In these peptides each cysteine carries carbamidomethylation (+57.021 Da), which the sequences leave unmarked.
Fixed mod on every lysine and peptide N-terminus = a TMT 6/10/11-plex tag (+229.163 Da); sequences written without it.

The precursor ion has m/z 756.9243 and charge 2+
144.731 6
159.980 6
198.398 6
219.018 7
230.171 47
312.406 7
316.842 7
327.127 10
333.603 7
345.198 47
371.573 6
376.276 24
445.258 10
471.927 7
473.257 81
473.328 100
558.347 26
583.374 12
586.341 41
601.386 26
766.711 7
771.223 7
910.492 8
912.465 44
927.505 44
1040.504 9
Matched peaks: 376.276 (y1), 473.328 (y2), 601.386 (y3), 927.505 (y6), 345.198 (b1), 473.257 (b2), 586.341 (b3), 912.465 (b6), 583.374 (y3-H2O), 910.492 (y6-NH3), 445.258 (a2), 558.347 (a3), 230.171 (cleaved tag)
Proposed peptide: DQLPNDQPK (very high)
Modifications: only the fixed ones | Molecular formula: C60[13C]8H111N15[15N]2O21 | Mass error: -0.6 ppm | Matched intensity: 85% | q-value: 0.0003 | Protein match: Ribosomal protein S6 kinase alpha-6 (RPS6KA6, Q9UK32) | Protein positions: 687-695 | Organism: Homo sapiens | Observed mass: 1511.834 Da | Order taken from the database: P4-D6

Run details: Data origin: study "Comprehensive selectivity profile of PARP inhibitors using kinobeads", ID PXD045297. Organism: Homo sapiens. The sample: material: lysate mix of HEK293, K-562, HepG2 cells and placenta; method: kinobeads pull-down, TMT labelled. Proteins were cut into peptides with trypsin.